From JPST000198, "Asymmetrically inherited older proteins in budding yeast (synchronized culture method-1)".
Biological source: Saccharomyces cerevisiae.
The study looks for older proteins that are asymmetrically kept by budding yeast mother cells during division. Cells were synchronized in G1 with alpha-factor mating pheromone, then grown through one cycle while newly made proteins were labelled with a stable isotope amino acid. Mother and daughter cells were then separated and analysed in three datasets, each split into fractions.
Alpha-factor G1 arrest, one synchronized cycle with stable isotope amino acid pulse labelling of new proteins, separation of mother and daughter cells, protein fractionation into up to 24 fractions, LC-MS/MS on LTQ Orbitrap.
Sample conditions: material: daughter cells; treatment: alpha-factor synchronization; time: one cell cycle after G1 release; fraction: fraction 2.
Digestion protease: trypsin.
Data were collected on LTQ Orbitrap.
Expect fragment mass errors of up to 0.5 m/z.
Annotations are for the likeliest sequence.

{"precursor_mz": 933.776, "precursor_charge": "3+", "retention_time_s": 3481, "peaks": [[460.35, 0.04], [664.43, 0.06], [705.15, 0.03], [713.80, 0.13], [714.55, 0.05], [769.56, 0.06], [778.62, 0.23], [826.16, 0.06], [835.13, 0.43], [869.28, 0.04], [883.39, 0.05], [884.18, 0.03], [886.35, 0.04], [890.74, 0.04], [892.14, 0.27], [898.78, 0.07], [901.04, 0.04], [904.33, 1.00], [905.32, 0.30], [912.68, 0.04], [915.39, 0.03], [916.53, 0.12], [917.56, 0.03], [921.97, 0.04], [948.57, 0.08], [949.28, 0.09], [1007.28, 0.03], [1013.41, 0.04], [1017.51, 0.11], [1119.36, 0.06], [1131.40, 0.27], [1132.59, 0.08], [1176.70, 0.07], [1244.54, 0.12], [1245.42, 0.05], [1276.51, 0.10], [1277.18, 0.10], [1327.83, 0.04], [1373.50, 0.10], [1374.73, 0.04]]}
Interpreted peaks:
m/z 904.33: y8
m/z 1017.51: y9 +I
m/z 1131.40: y10 +N
m/z 1244.54: y11 +I
m/z 1373.50: y12 +E
m/z 1013.41: b9
m/z 664.43: b12++ +AEN
m/z 713.80: b13++ +V
m/z 778.62: b14++ +E
m/z 835.13: b15++ +I
m/z 892.14: b16++ +N
m/z 948.57: b17++ +I
m/z 1176.70: b21++
m/z 1276.51: b23++ +AE
m/z 886.35: y8-H2O
m/z 905.32: y8 13C
m/z 1132.59: y10 13C
m/z 1245.42: y11 13C
Best hit: VPESNKKDDAENVEINIPEDDAETK - 0.90
Mods: none; Chemical formula: C116H187N31O49; Intensity explained: 75%; Organism: Saccharomyces cerevisiae; Neutral mass: 2798.306 Da